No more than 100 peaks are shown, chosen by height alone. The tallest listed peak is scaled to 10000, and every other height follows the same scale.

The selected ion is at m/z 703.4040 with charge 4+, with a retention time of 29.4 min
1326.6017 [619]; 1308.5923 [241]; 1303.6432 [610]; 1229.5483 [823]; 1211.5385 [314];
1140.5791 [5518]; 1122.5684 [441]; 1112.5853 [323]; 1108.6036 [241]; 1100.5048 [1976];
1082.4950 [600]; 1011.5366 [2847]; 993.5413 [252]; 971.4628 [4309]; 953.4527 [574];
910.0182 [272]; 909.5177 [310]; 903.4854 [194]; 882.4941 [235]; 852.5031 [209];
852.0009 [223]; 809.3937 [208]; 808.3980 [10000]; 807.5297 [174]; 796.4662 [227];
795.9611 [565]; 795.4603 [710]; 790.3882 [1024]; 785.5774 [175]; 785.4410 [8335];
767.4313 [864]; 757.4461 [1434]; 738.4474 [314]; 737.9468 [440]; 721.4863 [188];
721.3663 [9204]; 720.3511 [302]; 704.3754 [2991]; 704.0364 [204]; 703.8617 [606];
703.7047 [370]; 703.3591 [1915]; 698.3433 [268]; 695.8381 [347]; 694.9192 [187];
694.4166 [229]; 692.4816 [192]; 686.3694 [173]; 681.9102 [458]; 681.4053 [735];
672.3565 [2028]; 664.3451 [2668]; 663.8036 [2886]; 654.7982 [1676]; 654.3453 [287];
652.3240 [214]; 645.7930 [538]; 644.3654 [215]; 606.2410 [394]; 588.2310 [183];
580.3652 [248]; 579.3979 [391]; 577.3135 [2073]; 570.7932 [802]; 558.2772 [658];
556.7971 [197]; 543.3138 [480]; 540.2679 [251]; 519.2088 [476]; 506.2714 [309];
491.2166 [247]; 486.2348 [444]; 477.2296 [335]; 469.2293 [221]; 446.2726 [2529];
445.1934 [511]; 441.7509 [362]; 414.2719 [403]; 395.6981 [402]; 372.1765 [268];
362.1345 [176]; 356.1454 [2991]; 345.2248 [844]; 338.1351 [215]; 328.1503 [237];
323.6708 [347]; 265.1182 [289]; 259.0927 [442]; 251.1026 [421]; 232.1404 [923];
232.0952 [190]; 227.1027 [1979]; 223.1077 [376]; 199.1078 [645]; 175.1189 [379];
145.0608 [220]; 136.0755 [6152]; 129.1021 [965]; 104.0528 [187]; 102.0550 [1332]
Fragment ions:
ion	m/z
y12++	681.4053
y13++ +L	737.9468
y14++ +D	795.4603
y15++ +L	852.0009
y16++ +D	909.5177
b5	579.3979
b6 +L	692.4816
b10	1108.6036
y18-H2O++	993.5413
imm. E	102.0550
y12++ M+1	681.9102
y13++ M+1	738.4474
y14++ M+1	795.9611
y14++ M+2	796.4662
y15++ M+1	852.5031
y16++ M+1	910.0182
Best candidate: VRPLILDGEDLDLPPALRKRKPDPS
ID confidence: fairly confident, 90%
Molecular formula: C125H212N36O37; Calculated monoisotopic mass: 2809.5814 Da; Error: +1.9 ppm; Bonds covered: 7 of 24; From protein: Tubulin/FtsZ GTPase (Amuc_0152, B2ULV2); Position in protein: 461-485; Organism: Akkermansia muciniphila; Residues whose order the peaks leave open: V1-I5, D7-E9, P14-S25
Looks chimeric with: KVSVEELPEEYSGSMTLGR/3 at m/z 704.35, with y1 175.1189, y2 232.1404, y3 345.2248, b4 414.2719, y4 446.2726, b5 543.3138, y5 577.3135, y6 664.3451, b6 672.3565, y7 721.3663, b7 785.4410, y8 808.3980, b8 882.4941, y9 971.4628, b9 1011.5366, y10 1100.5048, b10 1140.5791, y11 1229.5483, b11 1303.6432, y12 1326.6017

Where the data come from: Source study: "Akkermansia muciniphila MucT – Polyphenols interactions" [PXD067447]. organism=Akkermansia muciniphila ATCC BAA-835. Recorded for this sample: strain: MucT (ATCC BAA-835); material: cells; medium: basal medium; treatment: vehicle control; time: 21 h. Proteins were cut into peptides with trypsin. For these measurements the instrument was Orbitrap Exploris 480 and fragmentation was done by HCD.